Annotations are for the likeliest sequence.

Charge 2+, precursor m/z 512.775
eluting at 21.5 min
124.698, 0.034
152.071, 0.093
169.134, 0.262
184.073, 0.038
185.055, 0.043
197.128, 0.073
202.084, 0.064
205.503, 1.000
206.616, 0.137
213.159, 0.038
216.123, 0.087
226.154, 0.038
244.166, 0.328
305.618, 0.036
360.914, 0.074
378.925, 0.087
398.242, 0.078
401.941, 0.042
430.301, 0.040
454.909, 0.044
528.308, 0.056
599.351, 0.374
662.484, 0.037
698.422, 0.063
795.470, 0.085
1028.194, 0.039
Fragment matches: 202.084 = a2; 226.154 = y2-H2O; 244.166 = y2; 398.242 = y9++; 528.308 = y6; 599.351 = y7; 698.422 = y8; 795.470 = y9
Candidate: NDPVAGGGLPK (confidence 0.99)
Mods: none
Chemical formula: C44H73N13O15
Monoisotopic mass: 1023.5349 Da
Share of listed intensity explained: 33%
Bonds covered: 5 of 10
From protein: Tungsten-containing aldehyde ferredoxin oxidoreductase (aor, Q51739)
Organism: Pyrococcus furiosus

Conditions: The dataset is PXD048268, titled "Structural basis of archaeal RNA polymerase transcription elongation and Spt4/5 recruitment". Taxonomy: Pyrococcus furiosus. Conditions of this sample: strain: HisOnly; material: His-tag affinity eluate from cell lysate; genotype: plasmid expressing 6xHis-tag only; treatment: pulldown bait: His-tag only (control); time: 12 hours growth; medium: half-strength SME with yeast extract, peptone, pyruvate; setting: 95 °C, anaerobic. The peptides result from digestion with trypsin. The data come from Q Exactive HF.